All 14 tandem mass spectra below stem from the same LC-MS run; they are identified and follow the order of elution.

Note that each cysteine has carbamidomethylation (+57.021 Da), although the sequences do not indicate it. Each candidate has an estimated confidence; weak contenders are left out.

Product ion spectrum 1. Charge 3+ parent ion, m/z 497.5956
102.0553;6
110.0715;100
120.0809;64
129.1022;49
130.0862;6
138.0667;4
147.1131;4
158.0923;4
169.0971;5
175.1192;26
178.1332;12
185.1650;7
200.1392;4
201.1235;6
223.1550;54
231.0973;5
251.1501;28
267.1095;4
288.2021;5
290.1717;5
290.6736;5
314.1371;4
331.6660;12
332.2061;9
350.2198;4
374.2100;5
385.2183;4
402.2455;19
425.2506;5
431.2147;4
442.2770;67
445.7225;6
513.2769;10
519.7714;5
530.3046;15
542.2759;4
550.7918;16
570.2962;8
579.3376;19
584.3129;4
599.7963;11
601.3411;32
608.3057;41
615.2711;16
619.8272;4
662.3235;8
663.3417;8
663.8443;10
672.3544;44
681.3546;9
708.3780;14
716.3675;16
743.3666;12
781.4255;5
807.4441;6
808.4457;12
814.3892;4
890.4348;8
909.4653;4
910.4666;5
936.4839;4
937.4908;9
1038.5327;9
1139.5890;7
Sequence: FKDRDIDAQNLR (confident)
Elemental formula: C63H103N21O21
Intensity explained: 40%
Source protein: 4-hydroxybenzoate polyprenyltransferase (ubiA, A0AAI8QH24)
Peak assignments: 120.08 immonium F, 158.09 y1-NH3, 175.12 y1, 288.20 y2, 331.67 b5(2+), 385.22 y3-NH3, 402.25 y3, 445.72 b7(2+), 513.28 y4-NH3, 530.30 y4, 542.28 y9-NH3(2+), 550.79 y9(2+), 584.31 y5-NH3, 599.80 y10-NH3(2+), 601.34 y5, 608.31 y10(2+), 662.32 b5, 663.34 y11-H2O(2+), 663.84 y11-NH3(2+), 672.35 y11(2+), 716.37 y6, 890.43 b7
Probably co-isolated: HIVTTEVEHPAVR/3 at m/z 496.60, with 251.15 b2, 350.22 b3, 442.28 y4, 579.34 y5, 681.35 b6, 708.38 y6, 807.44 y7, 909.47 b8, 936.48 y8

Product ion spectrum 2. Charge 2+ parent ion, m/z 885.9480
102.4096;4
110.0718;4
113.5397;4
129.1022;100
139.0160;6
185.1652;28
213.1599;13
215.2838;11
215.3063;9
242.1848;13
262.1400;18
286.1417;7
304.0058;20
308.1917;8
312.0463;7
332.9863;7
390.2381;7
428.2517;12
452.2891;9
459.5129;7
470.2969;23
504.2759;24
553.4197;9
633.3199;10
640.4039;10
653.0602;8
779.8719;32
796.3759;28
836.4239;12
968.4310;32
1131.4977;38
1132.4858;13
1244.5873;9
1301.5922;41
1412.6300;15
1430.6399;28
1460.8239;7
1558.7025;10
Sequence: VLKEGLYGDYENKDK (confident)
Elemental formula: C79H123N19O27
Intensity explained: 78%
Source protein: Chaperone protein HtpG (htpG, A0AAI8MM16)
Peak assignments: 129.10 y1-H2O, 185.17 a2, 213.16 b2, 242.18 internal LK, 262.14 y2, 390.24 y3, 428.25 internal LKEG, 452.29 b4-H2O, 470.30 b4, 504.28 y4, 633.32 y5, 640.40 b6, 779.87 y13(2+), 796.38 y6, 836.42 y14(2+), 968.43 y8, 1131.50 y9, 1244.59 y10, 1301.59 y11, 1412.63 y12-H2O, 1430.64 y12

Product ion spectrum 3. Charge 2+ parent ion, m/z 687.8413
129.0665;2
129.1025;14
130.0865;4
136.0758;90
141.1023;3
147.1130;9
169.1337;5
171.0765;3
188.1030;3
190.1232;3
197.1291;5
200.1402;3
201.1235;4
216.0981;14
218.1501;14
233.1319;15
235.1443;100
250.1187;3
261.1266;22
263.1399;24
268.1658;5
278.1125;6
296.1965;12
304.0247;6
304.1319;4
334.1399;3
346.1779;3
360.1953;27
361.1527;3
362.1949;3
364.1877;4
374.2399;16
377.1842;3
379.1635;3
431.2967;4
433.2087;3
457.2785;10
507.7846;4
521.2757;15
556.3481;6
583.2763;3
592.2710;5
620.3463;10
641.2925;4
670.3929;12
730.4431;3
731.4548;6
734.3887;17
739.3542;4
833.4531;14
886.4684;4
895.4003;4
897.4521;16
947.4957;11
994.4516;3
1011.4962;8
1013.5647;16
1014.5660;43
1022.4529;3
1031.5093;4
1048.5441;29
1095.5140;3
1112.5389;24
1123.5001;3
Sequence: YVTNYNVM[+15.9949]GVAK (confident)
Elemental formula: C61H95N15O19S
Intensity explained: 69%
Source protein: Enoyl-[acyl-carrier-protein] reductase [NADH] (HCBAA847_2187, A0AAI8QHU7)
Peak assignments: 129.10 y1-H2O, 130.09 y1-NH3, 136.08 immonium Y, 147.11 y1, 188.10 internal TN-CO, 200.14 y2-H2O, 201.12 y2-NH3, 216.10 internal TN, 218.15 y2, 235.14 a2, 250.12 internal NY-CO, 263.14 b2, 278.11 internal NY, 304.13 internal VM[+15.9949]G, 346.18 b3-H2O, 361.15 internal NVM[+15.9949], 364.19 b3, 374.24 y4, 377.18 internal YNV, 379.16 internal TNY, 457.28 y5-CH4SO, 521.28 y5, 556.35 y6-CH4SO, 620.35 y6, 641.29 b5, 670.39 y7-CH4SO, 734.39 y7, 833.45 y8-CH4SO, 897.45 y8, 947.50 y9-CH4SO, 1011.50 y9, 1048.54 y10-CH4SO, 1095.51 y10-NH3, 1112.54 y10
Probably co-isolated: M[+15.9949]LVPADGIEGVKK/2 at m/z 686.88, with 261.13 b2, 360.20 b3, 431.30 y4, 730.44 y7, 1013.56 y10

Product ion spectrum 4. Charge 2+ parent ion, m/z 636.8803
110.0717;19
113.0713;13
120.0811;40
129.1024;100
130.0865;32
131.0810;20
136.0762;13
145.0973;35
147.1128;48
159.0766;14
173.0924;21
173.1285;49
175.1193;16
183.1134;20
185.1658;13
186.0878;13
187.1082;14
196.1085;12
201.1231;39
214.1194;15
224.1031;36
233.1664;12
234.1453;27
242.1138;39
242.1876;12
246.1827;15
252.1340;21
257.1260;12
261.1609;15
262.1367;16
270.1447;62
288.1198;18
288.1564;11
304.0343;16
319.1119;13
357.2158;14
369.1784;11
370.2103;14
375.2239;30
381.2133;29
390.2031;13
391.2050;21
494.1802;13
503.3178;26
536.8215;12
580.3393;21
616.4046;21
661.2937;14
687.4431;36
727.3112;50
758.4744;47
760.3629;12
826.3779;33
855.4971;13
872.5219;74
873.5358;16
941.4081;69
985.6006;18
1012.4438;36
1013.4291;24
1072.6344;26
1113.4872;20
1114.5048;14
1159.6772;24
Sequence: LSSLNAALKLDK (confident)
Elemental formula: C56H101N15O18
Intensity explained: 47%
Peak assignments: 129.10 y1-H2O, 130.09 y1-NH3, 147.11 y1, 173.13 a2, 183.11 b2-H2O, 201.12 b2, 257.13 internal NAA, 262.14 y2, 270.14 b3-H2O, 288.16 b3, 357.22 y3-H2O, 370.21 internal LNAA, 375.22 y3, 503.32 y4, 536.82 y10(2+), 580.34 y11(2+), 616.40 y5, 687.44 y6, 758.47 y7, 855.50 y8-NH3, 872.52 y8, 985.60 y9, 1072.63 y10, 1159.68 y11

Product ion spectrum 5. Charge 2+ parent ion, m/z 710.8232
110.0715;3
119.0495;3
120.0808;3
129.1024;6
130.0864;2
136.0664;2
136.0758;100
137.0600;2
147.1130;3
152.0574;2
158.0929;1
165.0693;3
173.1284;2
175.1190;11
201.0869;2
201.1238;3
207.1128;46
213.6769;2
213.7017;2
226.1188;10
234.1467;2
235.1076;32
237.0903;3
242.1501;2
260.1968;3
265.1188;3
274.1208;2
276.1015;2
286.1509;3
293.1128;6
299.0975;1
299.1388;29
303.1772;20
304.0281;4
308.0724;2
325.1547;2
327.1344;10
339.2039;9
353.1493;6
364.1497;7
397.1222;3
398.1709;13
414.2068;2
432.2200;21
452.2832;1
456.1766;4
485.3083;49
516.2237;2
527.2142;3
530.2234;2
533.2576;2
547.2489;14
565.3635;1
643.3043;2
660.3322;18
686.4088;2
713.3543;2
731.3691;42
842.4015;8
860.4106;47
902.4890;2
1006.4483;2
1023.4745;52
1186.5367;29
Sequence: AYYYEALDEQR (confident)
Elemental formula: C64H89N15O22
Intensity explained: 78%
Peak assignments: 136.08 immonium Y, 158.09 y1-NH3, 175.12 y1, 201.09 internal EA, 207.11 a2, 235.11 b2, 265.12 internal YE-CO, 286.15 y2-NH3, 293.11 internal YE, 299.14 internal YY-CO, 303.18 y2, 327.13 internal YY, 364.15 internal YEA, 398.17 b3, 414.21 y3-H2O, 432.22 y3, 456.18 internal YYE, 527.21 internal YYEA, 530.22 y4-NH3, 547.25 y4, 643.30 y5-NH3, 660.33 y5, 713.35 y6-H2O, 731.37 y6, 842.40 y7-H2O, 860.41 y7, 1006.45 y8-NH3, 1023.47 y8, 1186.54 y9

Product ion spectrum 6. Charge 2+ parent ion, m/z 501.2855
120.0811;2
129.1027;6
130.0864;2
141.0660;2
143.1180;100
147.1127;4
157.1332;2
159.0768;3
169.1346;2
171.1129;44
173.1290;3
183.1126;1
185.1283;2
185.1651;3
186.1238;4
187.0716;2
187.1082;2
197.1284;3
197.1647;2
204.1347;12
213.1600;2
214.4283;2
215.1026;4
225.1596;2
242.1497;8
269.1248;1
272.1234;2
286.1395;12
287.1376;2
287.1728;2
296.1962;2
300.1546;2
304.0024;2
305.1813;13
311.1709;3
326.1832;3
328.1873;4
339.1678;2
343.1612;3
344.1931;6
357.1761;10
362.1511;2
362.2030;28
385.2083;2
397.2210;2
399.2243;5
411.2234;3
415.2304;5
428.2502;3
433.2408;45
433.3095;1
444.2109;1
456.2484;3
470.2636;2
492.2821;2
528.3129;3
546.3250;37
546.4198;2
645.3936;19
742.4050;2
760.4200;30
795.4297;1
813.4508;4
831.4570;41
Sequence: GLADVIAGTGK (confident)
Elemental formula: C43H76N12O15
Intensity explained: 91%
Source protein: Pyruvate flavodoxin oxidoreductase subunit gamma (HCBAA847_0403, A0AAI8QGE1)
Peak assignments: 129.10 y1-H2O, 130.09 y1-NH3, 141.07 internal GT-H2O, 143.12 a2, 147.11 y1, 157.13 internal LA-CO, 159.08 internal GT, 171.11 b2, 185.13 internal LA, 185.17 internal VI-CO, 186.12 y2-H2O, 187.07 internal AD, 187.11 y2-NH3, 204.13 y2, 213.16 internal VI, 215.10 internal DV, 242.15 b3, 286.14 internal ADV, 287.14 internal AGTG, 287.17 y3-H2O, 300.15 internal LAD, 305.18 y3, 328.19 internal DVI, 339.17 b4-H2O, 344.19 y4-H2O, 357.18 b4, 362.20 y4, 399.22 internal LADV, 415.23 y5-H2O, 428.25 a5, 433.24 y5, 456.25 b5, 492.28 precursor-H2O(2+), 528.31 y6-H2O, 546.33 y6, 645.39 y7, 742.41 y8-H2O, 760.42 y8, 813.45 y9-H2O, 831.46 y9

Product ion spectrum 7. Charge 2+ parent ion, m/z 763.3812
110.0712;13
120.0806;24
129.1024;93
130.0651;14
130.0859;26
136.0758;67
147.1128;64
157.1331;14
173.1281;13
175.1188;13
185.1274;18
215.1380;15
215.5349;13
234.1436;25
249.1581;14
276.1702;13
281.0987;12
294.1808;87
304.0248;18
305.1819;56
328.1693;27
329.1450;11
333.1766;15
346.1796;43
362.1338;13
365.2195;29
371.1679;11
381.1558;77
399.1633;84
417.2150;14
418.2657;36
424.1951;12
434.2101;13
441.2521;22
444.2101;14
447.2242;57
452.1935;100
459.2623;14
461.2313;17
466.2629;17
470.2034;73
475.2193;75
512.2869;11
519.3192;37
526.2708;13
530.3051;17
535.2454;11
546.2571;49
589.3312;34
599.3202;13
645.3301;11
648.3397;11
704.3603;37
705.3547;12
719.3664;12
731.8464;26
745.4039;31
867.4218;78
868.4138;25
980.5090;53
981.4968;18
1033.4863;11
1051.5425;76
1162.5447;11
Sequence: [-17.0265]-QSYIALYDKQGEK (confident)
Elemental formula: C69H104N16O23
Intensity explained: 40%
Source protein: Alkyl hydroperoxide reductase subunit C/ Thiol specific antioxidant domain-containing protein (HCBAA847_0350, A0AAI8MME1)
Peak assignments: 129.10 y1-H2O, 130.09 y1-NH3, 136.08 immonium Y, 147.11 y1, 333.18 y3, 362.13 b3, 434.21 y7(2+), 444.21 y4-NH3, 447.22 a4, 461.23 y4, 475.22 b4, 526.27 y9(2+), 546.26 b5, 589.33 y5, 704.36 y6, 867.42 y7, 980.51 y8, 1051.54 y9

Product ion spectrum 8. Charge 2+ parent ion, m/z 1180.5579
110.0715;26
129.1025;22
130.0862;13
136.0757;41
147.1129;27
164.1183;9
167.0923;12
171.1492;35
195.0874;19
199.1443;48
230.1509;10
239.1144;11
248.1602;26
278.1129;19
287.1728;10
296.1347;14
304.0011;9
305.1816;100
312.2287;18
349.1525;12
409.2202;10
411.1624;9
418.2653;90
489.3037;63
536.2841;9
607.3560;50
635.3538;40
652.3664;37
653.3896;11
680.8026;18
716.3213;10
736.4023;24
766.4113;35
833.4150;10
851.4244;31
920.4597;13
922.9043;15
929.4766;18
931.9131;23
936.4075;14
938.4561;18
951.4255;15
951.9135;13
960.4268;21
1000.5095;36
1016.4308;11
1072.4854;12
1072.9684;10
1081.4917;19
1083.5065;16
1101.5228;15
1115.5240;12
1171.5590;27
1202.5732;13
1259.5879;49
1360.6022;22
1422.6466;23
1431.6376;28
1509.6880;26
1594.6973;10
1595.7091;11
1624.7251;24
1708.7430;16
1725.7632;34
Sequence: VVLEGHTDSYGSDAYNYALGTK (confident)
Elemental formula: C104H154N26O37
Intensity explained: 96%
Source protein: Peptidoglycan-associated lipoprotein (HCBAA847_1320, A0AAI8MMZ9)
Peak assignments: 110.07 immonium H, 129.10 y1-H2O, 130.09 y1-NH3, 136.08 immonium Y, 147.11 y1, 167.09 internal GH-CO, 171.15 a2, 195.09 internal GH, 199.14 b2, 230.15 y2-H2O, 239.11 internal HT, 248.16 y2, 278.11 internal YN, 287.17 y3-H2O, 296.13 internal GHT, 305.18 y3, 312.23 b3, 349.15 internal AYN, 411.16 internal GHTD, 418.27 y4, 489.30 y5, 607.36 a6, 635.35 b6, 652.37 y6, 680.80 b13(2+), 716.32 b14(2+), 736.40 b7, 766.41 y7, 833.42 b8-H2O, 851.42 b8, 922.90 y17-H2O(2+), 929.48 y8, 931.91 y17(2+), 936.41 b17(2+), 938.46 b9, 951.43 y18-H2O(2+), 951.91 y18-NH3(2+), 960.43 y18(2+), 1000.51 y9, 1016.43 y19-NH3(2+), 1072.49 y20-H2O(2+), 1072.97 y20-NH3(2+), 1081.49 y20(2+), 1083.51 b10-H2O, 1101.52 b10, 1115.52 y10, 1171.56 precursor-H2O(2+), 1202.57 y11, 1259.59 y12, 1360.60 b13, 1422.65 y13, 1431.64 b14, 1509.69 y14, 1594.70 b15, 1595.71 b15+i, 1624.73 y15, 1708.74 b16, 1725.76 y16

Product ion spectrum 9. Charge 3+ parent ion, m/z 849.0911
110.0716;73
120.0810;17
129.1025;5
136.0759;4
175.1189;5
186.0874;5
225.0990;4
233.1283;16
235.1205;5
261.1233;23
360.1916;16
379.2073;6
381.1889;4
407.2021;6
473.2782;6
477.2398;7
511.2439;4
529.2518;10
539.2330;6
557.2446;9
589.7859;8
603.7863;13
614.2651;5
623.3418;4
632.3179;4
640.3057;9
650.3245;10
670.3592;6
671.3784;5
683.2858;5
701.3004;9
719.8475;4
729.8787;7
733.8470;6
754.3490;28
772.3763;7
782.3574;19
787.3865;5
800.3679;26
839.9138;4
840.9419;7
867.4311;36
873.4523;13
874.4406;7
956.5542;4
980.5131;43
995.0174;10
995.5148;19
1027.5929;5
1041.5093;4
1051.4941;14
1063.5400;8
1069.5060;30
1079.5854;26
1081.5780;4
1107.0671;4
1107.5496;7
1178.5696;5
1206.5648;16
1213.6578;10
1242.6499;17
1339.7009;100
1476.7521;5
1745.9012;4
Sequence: GGAFSHGSVPTAHPYVLLNYTNSR (confident)
Elemental formula: C114H169N33O34
Intensity explained: 88%
Source protein: Oligoendopeptidase (pepF, A0AAI8QGY9)
Peak assignments: 110.07 immonium H, 120.08 immonium F, 136.08 immonium Y, 175.12 y1, 186.09 b3, 225.10 internal SH, 233.13 internal PY-CO, 235.12 internal HP, 261.12 internal PY, 360.19 internal PYV, 381.19 internal HGSV, 407.20 internal PTAH, 473.28 internal PYVL, 477.24 y4, 529.25 a6, 539.23 b6-H2O, 557.24 b6, 603.79 b13(2+), 614.27 b7, 640.31 y5, 670.36 y11(2+), 683.29 b8-H2O, 701.30 b8, 729.88 y12-H2O(2+), 733.85 b15(2+), 754.35 y6, 772.38 a9, 782.36 b9-H2O, 800.37 b9, 839.91 b17(2+), 867.43 y7, 873.45 y15(2+), 980.51 y8, 995.02 y18(2+), 995.51 y18(2+)+i, 1041.51 a12, 1051.49 b12-H2O, 1063.54 y19(2+), 1069.51 b12, 1079.59 y9, 1107.07 y20(2+), 1178.57 a13, 1206.56 b13, 1242.65 y10, 1339.70 y11, 1476.75 y12, 1745.90 y15

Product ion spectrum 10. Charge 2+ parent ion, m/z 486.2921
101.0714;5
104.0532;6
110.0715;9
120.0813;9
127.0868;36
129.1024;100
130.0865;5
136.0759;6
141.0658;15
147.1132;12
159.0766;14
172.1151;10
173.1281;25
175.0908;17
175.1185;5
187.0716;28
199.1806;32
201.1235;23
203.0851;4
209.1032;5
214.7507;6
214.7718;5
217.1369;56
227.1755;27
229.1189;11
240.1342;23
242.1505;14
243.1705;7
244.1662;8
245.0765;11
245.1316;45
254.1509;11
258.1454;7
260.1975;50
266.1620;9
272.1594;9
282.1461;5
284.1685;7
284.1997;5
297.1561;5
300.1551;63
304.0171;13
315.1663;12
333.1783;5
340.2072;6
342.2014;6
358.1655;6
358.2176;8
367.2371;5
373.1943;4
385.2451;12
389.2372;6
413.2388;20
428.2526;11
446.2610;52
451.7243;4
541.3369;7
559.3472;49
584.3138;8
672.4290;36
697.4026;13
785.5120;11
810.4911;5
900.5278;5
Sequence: ADILLGEKL (confident)
Elemental formula: C44H78N10O14
Intensity explained: 38%
Peak assignments: 159.08 a2, 187.07 b2, 243.17 y2-NH3, 260.20 y2, 272.16 a3, 282.15 b3-H2O, 297.16 internal GEK-H2O, 300.16 b3, 315.17 internal GEK, 342.20 internal DIL, 385.25 a4, 389.24 y3, 413.24 b4, 428.25 y4-H2O, 446.26 y4, 541.34 y5-H2O, 559.35 y5, 672.43 y6, 785.51 y7

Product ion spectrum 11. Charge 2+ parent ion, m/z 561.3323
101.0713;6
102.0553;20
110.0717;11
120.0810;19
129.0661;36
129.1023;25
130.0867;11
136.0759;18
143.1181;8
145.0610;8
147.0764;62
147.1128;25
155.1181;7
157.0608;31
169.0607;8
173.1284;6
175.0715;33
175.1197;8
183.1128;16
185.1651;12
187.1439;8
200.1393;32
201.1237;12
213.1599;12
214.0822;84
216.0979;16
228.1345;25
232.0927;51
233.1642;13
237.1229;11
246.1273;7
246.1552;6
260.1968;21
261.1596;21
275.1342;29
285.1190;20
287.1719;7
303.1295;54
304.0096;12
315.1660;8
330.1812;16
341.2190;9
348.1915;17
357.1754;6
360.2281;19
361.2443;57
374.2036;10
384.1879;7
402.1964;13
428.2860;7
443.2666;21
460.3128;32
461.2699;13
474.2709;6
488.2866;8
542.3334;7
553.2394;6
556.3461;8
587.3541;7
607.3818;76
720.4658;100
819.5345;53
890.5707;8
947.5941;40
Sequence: SSGAVIFVTLK (confident)
Elemental formula: C52H88N12O15
Intensity explained: 82%
Peak assignments: 101.07 internal GA-CO, 120.08 immonium F, 129.07 internal GA, 129.10 y1-H2O, 130.09 y1-NH3, 145.06 internal SG, 147.08 a2, 147.11 y1, 157.06 b2-H2O, 173.13 internal VT-CO, 175.07 b2, 183.11 internal VT-H2O, 185.17 internal VI-CO, 201.12 internal VT, 213.16 internal VI, 214.08 b3-H2O, 216.10 internal SGA, 228.13 internal GAV, 232.09 b3, 233.16 internal IF-CO, 260.20 y2, 261.16 internal IF, 275.13 a4, 285.12 b4-H2O, 303.13 b4, 315.17 internal SGAV, 330.18 internal FVT-H2O, 341.22 internal GAVI, 348.19 internal FVT, 360.23 internal VIF, 361.24 y3, 374.20 a5, 384.19 b5-H2O, 402.20 b5, 460.31 y4, 607.38 y5, 720.47 y6, 819.53 y7, 890.57 y8, 947.59 y9

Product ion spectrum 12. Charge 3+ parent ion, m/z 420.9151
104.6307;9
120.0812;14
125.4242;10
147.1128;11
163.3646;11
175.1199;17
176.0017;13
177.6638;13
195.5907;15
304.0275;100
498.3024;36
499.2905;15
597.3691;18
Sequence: RVLEVLDAFAK (fairly confident)
Elemental formula: C58H97N15O16
Intensity explained: 28%
Source protein: Anthranilate phosphoribosyltransferase (trpD, A0AAI8MMU8)
Peak assignments: 120.08 immonium F, 147.11 y1, 498.30 b4, 597.37 b5

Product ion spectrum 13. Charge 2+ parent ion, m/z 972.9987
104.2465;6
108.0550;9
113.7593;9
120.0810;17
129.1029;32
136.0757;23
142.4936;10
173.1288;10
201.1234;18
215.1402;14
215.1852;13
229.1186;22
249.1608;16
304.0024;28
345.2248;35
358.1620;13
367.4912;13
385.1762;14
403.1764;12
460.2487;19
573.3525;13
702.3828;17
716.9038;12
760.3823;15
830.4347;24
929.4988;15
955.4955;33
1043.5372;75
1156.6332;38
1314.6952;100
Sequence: VESDSLGTINVQEIDLGR (confident)
Elemental formula: C81H137N23O32
Intensity explained: 58%
Peak assignments: 201.12 a2, 215.14 internal TI, 229.12 b2, 345.22 y3, 358.16 internal EID, 460.25 y4, 702.38 y6, 830.43 y7, 929.50 y8, 1043.54 y9, 1156.63 y10, 1314.70 y12

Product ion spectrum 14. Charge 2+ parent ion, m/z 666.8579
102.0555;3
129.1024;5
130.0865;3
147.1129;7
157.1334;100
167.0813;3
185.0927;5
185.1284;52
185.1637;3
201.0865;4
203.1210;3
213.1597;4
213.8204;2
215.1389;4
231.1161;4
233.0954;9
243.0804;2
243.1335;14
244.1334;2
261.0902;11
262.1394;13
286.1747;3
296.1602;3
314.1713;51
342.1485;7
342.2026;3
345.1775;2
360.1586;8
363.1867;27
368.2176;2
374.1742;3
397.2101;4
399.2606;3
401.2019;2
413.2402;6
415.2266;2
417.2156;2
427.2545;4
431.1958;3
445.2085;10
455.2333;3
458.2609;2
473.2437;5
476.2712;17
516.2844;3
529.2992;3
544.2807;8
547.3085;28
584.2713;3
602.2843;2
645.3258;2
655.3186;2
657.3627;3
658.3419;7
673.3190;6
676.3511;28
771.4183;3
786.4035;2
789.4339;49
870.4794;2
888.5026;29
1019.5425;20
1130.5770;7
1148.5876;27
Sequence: AIEMVLEALTDK (confident)
Elemental formula: C58H101N13O20S
Intensity explained: 93%
Source protein: Acetate kinase (ackA, A0AAI8MPH9)
Peak assignments: 102.06 immonium E, 129.10 y1-H2O, 130.09 y1-NH3, 147.11 y1, 157.13 a2, 185.13 b2, 185.16 internal VL-CO, 201.09 internal EA, 203.12 internal MV-CO, 213.16 internal VL, 215.14 internal LT, 231.12 internal MV, 233.10 internal EM-CO, 243.08 internal EM-H2O, 243.13 internal IE, 261.09 internal EM, 262.14 y2, 286.17 a3, 296.16 b3-H2O, 314.17 b3, 342.15 internal EMV-H2O, 342.20 internal VLE, 345.18 y3-H2O, 360.16 internal EMV, 363.19 y3, 374.17 internal IEM, 401.20 internal ALTD, 413.24 internal VLEA, 417.22 a4, 427.25 internal LEAL, 445.21 b4, 458.26 y4-H2O, 473.24 internal IEMV, 476.27 y4, 516.28 a5, 529.30 y5-H2O, 544.28 b5, 547.31 y5, 657.36 b6, 658.34 precursor-NH3(2+), 676.35 y6, 771.42 y7-H2O, 786.40 b7, 789.43 y7, 888.50 y8, 1019.54 y9, 1130.58 y10-H2O, 1148.59 y10

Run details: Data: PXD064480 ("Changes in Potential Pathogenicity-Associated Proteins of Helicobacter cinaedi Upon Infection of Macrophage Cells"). The origin of the sample is Helicobacter cinaedi CCUG 18818 = ATCC BAA-847. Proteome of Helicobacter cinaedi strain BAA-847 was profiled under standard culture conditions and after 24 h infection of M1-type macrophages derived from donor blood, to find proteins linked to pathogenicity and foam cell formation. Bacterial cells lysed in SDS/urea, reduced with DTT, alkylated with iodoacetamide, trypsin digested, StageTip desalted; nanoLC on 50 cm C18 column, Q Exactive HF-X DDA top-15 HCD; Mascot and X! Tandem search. Experimental condition: strain: ATCC BAA-847. Protein digestion was performed with trypsin.